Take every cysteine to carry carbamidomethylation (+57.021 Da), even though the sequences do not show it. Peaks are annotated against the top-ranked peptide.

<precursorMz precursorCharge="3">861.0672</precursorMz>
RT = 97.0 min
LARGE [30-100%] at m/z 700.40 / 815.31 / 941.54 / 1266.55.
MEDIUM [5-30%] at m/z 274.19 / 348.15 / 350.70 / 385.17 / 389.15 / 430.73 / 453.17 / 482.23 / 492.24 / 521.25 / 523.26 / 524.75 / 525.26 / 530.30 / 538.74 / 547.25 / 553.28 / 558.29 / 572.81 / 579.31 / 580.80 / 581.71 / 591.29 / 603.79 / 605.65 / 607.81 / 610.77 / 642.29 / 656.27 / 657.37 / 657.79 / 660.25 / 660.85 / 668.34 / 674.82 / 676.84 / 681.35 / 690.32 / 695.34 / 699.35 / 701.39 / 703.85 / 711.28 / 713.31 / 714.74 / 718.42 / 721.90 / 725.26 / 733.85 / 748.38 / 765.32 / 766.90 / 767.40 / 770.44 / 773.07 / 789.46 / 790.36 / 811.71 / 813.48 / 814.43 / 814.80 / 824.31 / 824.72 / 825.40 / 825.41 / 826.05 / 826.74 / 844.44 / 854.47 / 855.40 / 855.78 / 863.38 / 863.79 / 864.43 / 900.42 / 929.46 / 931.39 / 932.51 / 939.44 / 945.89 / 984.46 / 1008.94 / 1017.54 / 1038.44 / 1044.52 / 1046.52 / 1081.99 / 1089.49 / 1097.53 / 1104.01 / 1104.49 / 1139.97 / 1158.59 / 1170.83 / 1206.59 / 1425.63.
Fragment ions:
579.31: b10^2
607.81: b11^2
610.77: y10^2
681.35: b12^2
814.43: y7
844.44: b7
855.40: precursor-NH3^3
929.46: y8
1044.52: b9
1089.49: y9
1104.01: b19^2
Peptide: HVLFAFEEAIGFMCDPENVLDK
Conf.: good
Formula: C117H173N27O35S2; Theoretical neutral mass: 2580.2029 Da; Bond coverage: 9 of 21; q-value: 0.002

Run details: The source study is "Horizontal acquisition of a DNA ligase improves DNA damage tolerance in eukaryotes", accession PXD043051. The sample analysed here came from Adineta vaga. Recorded for this sample: material: whole animal soluble protein extract. Digested with trypsin. Instrument: timsTOF Pro.